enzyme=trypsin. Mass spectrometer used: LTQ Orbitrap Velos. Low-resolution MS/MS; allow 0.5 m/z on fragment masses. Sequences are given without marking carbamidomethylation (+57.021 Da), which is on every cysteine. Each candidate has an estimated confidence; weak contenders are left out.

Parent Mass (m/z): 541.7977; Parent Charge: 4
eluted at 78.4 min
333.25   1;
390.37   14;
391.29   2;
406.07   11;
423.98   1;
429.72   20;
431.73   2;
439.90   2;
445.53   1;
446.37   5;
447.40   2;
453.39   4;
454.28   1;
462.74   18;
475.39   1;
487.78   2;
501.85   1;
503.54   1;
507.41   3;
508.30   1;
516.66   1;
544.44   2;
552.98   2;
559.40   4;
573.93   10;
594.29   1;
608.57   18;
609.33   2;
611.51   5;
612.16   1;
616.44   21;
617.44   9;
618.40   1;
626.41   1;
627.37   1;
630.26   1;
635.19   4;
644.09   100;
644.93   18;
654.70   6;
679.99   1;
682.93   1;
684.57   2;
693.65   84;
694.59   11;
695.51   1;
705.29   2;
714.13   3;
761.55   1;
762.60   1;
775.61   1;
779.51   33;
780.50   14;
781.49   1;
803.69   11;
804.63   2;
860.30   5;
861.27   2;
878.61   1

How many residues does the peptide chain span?
20 residues.

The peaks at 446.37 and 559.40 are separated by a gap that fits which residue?
Measured gap 113.03 versus residue mass 113.08: a match to leucine or isoleucine (L/I).

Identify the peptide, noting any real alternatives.
FKGKSPEEALQAVYGLIEGK, 99%

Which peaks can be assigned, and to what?
644.09 → b12²⁺
693.65 → b13²⁺
779.51 → y7
616.44 → y6
429.72 → b12³⁺
608.57 → b11²⁺
462.74 → b13³⁺
390.37 → y7²⁺
780.50 → y7 M+1
803.69 → b15²⁺
406.07 → b11³⁺
573.93 → b16³⁺
617.44 → y6 M+1
860.30 → b16²⁺
446.37 → y4
559.40 → y5
684.57 → b13-H2O²⁺

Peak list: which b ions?
b11, b12, b13, b15 and b16.

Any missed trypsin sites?
n = 2; after K2 and K4.